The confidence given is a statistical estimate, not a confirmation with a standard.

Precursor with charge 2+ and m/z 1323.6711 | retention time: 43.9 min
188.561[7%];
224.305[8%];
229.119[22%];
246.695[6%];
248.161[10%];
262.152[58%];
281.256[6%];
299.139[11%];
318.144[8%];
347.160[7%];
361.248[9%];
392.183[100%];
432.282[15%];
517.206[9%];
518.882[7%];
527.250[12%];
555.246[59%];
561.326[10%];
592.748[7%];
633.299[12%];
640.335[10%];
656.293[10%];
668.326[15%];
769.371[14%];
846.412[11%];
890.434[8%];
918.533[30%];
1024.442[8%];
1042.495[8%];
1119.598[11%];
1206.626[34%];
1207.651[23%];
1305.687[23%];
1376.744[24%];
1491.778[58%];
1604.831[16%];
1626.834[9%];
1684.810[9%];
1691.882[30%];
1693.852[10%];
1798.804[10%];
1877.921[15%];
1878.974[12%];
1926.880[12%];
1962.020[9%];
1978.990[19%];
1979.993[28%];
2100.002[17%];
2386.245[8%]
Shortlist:
- DIYYITGESIN(deam)AVSNSPFLEALTK - 99%
Chemical formula: C120H184N26O41
Monoisotopic mass: 2645.3112 Da
Precursor mass error: +6.2 ppm
Explained intensity: 65%
Bonds covered: 17 of 23
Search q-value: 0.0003
Measured neutral mass: 2645.328 Da
Labelled peaks:
| m/z | ion |
|---|---|
| 229.12 | b2 |
| 248.16 | y2 |
| 361.25 | y3 |
| 392.18 | b3 |
| 432.28 | y4 |
| 527.25 | a4 |
| 555.25 | b4 |
| 561.33 | y5 |
| 640.34 | a5 |
| 668.33 | b5 |
| 769.37 | b6 |
| 918.53 | y8 |
| 1024.44 | b9-H2O |
| 1119.60 | y10 |
| 1206.63 | y11 |
| 1305.69 | y12 |
| 1376.74 | y13 |
| 1491.78 | y14 |
| 1604.83 | y15 |
| 1691.88 | y16 |
| 1877.92 | y18 |
| 1978.99 | y19 |
| 1979.99 | y19 iso1 |

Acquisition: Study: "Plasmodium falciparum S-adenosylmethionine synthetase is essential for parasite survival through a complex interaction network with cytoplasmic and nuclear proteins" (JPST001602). enzyme=trypsin. Which fragmentation method? HCD.